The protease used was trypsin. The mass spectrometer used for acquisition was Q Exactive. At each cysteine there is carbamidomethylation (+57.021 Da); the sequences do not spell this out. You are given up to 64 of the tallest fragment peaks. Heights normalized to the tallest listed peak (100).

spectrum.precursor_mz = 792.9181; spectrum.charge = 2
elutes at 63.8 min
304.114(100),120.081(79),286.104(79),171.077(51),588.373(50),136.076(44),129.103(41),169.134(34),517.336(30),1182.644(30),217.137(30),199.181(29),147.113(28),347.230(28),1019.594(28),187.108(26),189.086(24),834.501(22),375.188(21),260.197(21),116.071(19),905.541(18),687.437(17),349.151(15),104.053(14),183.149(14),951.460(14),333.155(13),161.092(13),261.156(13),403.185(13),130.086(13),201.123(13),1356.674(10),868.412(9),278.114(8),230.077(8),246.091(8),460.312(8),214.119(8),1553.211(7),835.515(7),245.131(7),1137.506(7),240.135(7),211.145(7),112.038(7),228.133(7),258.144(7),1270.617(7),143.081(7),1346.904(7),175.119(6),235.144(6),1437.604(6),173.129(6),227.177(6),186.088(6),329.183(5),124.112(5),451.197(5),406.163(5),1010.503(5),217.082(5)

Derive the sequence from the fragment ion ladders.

The precursor appears at m/z 792.9181 with charge 2+; its neutral mass is 1583.822 Da.

We read the y series from the C-terminus, starting from water plus a proton (19.018):
y1 147.113: +128.095 = K
y2 260.197: +113.084 = L/I
y3 347.230: +87.033 = S
y4 460.312: +113.082 = L/I
y5 517.336: +57.024 = G
y6 588.373: +71.037 = A
y7 687.437: +99.064 = V
y8 834.501: +147.064 = F
y9 905.541: +71.040 = A
y10 1019.594: +114.053 = N
y11 1182.644: +163.050 = Y
Step from the last y ion to MH+: 402.18 = a stretch of undetermined residues

b ladder, read from the N-terminal end, beginning with a proton (1.007):
b2 189.086: +188.079 = a gap that may be G + M, or S + T (this step gives no order)
b3 304.114: +115.028 = D
b4 403.185: +99.071 = V

Putting the steps together: (188.079 Da)DVYNAFVAGLSLK. This is not a full sequence. Any L could be I.

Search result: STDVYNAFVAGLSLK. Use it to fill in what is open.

The gap of 188.079 is ST, calculated 188.080.
Peptide mass: 1583.820 Da (calculated).

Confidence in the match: 0.99
Matched peaks: y1 (147.113), y2 (260.197), y3 (347.230), y4 (460.312), y5 (517.336), y6 (588.373), y7 (687.437), y8 (834.501), y9 (905.541), y10 (1019.594), y11 (1182.644), b2 (189.086), b3 (304.114), b4 (403.185), y1-H2O (129.103), y1-NH3 (130.086), b2-H2O (171.077), b3-H2O (286.104), a2 (161.092), a4 (375.188), LS-CO internal (173.129), NA internal (186.088), LS internal (201.123), TD internal (217.082), VAG internal (228.133), GLS-H2O internal (240.135), GLS internal (258.144), YN internal (278.114), AGLS internal (329.183), NAF internal (333.155), YNA internal (349.151), F immonium (120.081), Y immonium (136.076)